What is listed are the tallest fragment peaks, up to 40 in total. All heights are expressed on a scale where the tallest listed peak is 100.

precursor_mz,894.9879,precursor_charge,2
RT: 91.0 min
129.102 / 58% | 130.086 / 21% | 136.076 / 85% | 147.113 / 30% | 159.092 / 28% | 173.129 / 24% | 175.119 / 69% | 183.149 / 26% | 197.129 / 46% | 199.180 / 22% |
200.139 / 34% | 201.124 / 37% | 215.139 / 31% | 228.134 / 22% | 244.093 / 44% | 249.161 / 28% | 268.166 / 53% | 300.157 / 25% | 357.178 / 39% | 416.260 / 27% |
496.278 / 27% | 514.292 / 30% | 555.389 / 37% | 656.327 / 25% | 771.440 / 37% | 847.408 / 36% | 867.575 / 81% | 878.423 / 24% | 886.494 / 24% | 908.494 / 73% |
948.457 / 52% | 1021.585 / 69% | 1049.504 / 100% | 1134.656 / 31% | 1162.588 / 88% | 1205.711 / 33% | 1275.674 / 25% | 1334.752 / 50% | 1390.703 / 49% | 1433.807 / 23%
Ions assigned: 175.12 is y1 +R, 416.26 is y3 +IQ, 847.41 is y7, 948.46 is y8 +T, 1049.50 is y9 +T, 1162.59 is y10 +L, 1275.67 is y11 +I, 1390.70 is y12 +D, 215.14 is b2 +LT, 514.29 is b5 +AID, 197.13 is b2-18, 268.17 is b3-18, 496.28 is b5-18, 300.16 is internal AID, 357.18 is internal DIQ
Assignment: LTAIDILTTC[Propionamide]AADIQR - medium

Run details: The material is from Homo sapiens. The sample: material: cells; extract: anti-Flag immunoprecipitation. Digestion enzyme: trypsin. Fragment spectra were generated by HCD and measured on Q Exactive HF.